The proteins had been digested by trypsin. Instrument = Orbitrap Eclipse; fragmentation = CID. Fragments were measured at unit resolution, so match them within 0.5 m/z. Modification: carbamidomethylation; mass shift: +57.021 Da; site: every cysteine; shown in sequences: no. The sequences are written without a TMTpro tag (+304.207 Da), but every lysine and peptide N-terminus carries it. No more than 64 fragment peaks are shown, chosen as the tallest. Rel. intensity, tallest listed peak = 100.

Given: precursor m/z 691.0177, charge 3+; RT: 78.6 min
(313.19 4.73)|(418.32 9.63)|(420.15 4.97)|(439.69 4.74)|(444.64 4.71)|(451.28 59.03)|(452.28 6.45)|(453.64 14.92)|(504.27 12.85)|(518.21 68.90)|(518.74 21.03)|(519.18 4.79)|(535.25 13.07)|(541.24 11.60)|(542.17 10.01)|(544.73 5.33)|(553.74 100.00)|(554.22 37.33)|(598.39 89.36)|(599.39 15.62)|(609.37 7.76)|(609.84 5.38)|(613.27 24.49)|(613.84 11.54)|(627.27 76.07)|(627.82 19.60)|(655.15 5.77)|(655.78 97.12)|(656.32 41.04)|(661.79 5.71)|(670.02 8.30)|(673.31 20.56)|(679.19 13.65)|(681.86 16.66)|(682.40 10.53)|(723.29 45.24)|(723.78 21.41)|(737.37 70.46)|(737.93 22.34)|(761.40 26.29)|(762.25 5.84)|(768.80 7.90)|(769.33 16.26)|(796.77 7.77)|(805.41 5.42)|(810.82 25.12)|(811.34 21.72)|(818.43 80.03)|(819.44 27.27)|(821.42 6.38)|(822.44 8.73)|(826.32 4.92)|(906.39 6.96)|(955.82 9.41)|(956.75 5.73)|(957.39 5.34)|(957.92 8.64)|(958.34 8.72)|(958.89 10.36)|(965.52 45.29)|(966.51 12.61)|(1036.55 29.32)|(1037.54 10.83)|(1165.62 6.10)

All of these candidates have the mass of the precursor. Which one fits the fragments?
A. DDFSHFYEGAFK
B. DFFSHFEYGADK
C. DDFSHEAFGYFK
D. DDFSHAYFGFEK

C = DDFSHEAFGYFK. A count of matched b and y ions gives 14 for A, 5 for B, 22 for C and 11 for D.

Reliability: 99%
Peak annotations:
y1 451.28
y2 598.39
y3 761.40
y4 818.43
y5 965.52
y6 1036.55
y7 1165.62
y10^2+ 768.80
y11^2+ 826.32
b1 420.15
b2 535.25
b3 682.40
b4 769.33
b5 906.39
b5^2+ 453.64
b6^2+ 518.21
b7^2+ 553.74
b8^2+ 627.27
b9^2+ 655.78
b10^2+ 737.37
b11^2+ 810.82
b7-H2O^2+ 544.73
y1 13C 452.28
y2 13C 599.39
y3 13C 762.25
y4 13C 819.44
y5 13C 966.51
y6 13C 1037.54